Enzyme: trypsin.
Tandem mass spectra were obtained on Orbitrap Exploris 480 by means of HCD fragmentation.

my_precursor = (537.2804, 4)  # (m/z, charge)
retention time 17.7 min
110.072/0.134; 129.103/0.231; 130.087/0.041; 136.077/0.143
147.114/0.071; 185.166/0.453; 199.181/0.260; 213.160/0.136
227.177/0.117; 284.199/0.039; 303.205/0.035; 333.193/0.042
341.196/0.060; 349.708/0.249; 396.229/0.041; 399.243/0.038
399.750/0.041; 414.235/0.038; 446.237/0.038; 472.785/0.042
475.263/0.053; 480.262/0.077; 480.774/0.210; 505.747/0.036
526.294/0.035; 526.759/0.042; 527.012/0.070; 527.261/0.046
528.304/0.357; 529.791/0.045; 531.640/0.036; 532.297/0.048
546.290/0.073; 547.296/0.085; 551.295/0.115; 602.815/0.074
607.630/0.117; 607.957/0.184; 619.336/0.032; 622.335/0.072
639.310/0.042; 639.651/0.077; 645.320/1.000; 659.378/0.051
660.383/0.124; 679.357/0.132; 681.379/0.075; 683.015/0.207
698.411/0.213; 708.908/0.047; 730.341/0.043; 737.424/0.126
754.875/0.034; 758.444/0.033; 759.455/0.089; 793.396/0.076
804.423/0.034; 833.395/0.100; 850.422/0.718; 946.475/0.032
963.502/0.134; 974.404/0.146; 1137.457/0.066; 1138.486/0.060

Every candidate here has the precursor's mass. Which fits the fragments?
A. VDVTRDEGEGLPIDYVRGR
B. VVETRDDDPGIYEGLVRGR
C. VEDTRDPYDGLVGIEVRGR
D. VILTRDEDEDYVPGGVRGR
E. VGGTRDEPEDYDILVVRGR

The peptide is VILTRDEDEDYVPGGVRGR (D).

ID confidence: 99%
Assigned peaks:
mz,ion
645.320,y17+++
185.166,a2
199.181,internal IL-CO
349.708,b6++
698.411,b6
480.774,y9++
683.015,y18+++
136.077,Y immonium
213.160,b2
607.630,y16+++
227.177,internal IL
681.379,y7-NH3
602.815,y11++
341.196,b6-NH3++
527.261,b9-H2O++
130.087,y3+++
399.243,y8++
414.235,b7++